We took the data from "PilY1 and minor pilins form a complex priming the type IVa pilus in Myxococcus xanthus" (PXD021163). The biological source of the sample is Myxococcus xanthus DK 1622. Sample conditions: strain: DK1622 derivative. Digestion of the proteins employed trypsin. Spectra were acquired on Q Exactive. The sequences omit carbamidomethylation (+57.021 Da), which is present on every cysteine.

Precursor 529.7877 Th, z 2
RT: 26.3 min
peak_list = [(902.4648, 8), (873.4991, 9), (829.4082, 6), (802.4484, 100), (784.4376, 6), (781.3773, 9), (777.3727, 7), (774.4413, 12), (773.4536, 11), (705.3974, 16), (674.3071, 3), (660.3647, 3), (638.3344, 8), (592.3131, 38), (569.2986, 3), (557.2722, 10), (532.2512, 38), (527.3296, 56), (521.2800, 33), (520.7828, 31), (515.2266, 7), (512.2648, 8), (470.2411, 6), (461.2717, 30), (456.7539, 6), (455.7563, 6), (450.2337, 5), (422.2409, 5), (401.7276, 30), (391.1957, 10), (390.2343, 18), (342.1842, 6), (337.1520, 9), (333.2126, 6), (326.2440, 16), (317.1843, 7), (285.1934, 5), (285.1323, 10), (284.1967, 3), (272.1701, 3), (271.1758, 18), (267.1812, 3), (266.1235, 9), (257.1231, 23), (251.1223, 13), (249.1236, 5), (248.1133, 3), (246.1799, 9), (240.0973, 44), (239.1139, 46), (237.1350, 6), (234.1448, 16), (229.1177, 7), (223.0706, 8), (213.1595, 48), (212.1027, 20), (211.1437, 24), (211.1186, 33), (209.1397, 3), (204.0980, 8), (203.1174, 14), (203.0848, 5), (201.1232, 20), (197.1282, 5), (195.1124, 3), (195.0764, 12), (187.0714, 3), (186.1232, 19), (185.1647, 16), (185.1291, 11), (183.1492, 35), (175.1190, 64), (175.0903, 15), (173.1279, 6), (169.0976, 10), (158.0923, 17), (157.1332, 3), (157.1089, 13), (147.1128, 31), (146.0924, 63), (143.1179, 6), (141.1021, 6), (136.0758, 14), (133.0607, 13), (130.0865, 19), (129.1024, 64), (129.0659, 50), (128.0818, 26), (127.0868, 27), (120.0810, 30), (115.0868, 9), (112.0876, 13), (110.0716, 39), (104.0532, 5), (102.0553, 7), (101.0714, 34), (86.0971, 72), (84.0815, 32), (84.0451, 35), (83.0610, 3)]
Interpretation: QQPLMAGSVK
Posterior probability: 99%
Modified residues: none
Protein: Polyketide synthase type I (MXAN_4298, Q1D4F0)
Protein positions: 369-378
Protein's organism: Myxococcus xanthus
Measured neutral mass: 1057.561 Da
Ions assigned:
- 802.4484: y8
- 86.0971: imm. L/I
- 129.1024: y1-18
- 239.1139: b2-18
- 240.0973: b2-17
- 592.3131: y6
- 84.0451: imm. Q-17
- 101.0714: a1
- 521.2800: p-18(2+) iso1
- 84.0815: imm. K-17
- 147.1128: y1
- 520.7828: p-18(2+)
- 401.7276: y8(2+)
- 461.2717: y5
- 257.1231: b2
- 130.0865: y1-17
- 390.2343: y4
- 705.3974: y7
- 557.2722: int PLMAGS
- 337.1520: b3-17
- 246.1799: y2
- 784.4376: y8-18
- 470.2411: int QPLM
- 456.7539: y9-18(2+)
- 333.2126: y3
- 342.1842: int PLM
- 450.2337: b4-17
- 104.0532: imm. M